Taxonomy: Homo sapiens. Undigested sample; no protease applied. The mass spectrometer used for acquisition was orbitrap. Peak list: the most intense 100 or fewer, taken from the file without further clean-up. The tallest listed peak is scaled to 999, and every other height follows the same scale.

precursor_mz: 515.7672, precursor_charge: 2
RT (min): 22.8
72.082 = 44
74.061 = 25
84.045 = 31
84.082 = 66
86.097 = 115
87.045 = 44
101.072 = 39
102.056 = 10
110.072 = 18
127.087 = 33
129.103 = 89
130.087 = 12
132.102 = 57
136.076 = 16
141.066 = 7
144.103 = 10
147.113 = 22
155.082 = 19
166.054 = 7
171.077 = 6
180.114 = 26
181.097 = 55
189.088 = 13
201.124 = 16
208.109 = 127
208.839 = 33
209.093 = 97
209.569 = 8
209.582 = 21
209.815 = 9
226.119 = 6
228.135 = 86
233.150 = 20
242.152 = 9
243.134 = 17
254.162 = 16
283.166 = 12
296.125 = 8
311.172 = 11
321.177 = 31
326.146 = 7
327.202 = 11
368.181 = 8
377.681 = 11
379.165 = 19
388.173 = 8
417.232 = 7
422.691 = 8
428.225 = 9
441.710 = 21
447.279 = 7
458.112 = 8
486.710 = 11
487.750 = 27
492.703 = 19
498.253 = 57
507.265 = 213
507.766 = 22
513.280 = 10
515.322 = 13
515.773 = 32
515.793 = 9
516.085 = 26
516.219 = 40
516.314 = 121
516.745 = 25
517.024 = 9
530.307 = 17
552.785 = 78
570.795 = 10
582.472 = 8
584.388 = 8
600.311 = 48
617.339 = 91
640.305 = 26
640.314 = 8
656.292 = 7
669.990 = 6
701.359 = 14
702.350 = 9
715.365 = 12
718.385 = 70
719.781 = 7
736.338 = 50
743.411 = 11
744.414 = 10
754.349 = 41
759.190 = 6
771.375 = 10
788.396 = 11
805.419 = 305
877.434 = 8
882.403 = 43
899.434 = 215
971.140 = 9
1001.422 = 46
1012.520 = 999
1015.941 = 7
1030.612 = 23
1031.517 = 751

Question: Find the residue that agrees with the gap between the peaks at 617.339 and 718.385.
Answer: Observed difference: 101.046. Matching residue: threonine (T). Residue mass: 101.048.

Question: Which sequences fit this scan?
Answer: QPSTSRNQL
Posterior probability: 0.99

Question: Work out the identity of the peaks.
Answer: y1 = 132.102, y4 = 530.307, y5 = 617.339, y6 = 718.385, y7 = 805.419, b2 = 226.119, b7 = 771.375, b8 = 899.434, y2-18 = 242.152, y2-17 = 243.134, y4-17 = 513.280, y5-17 = 600.311, y6-17 = 701.359, y7-17 = 788.396, b2-18 = 208.109, b2-17 = 209.093, b3-17 = 296.125, b6-17 = 640.305, b7-17 = 754.349, b7-17^2+ = 377.681, b8-17 = 882.403, b8-17^2+ = 441.710, a1 = 101.072, imm T = 74.061, imm Q-17 = 84.045, imm L/I = 86.097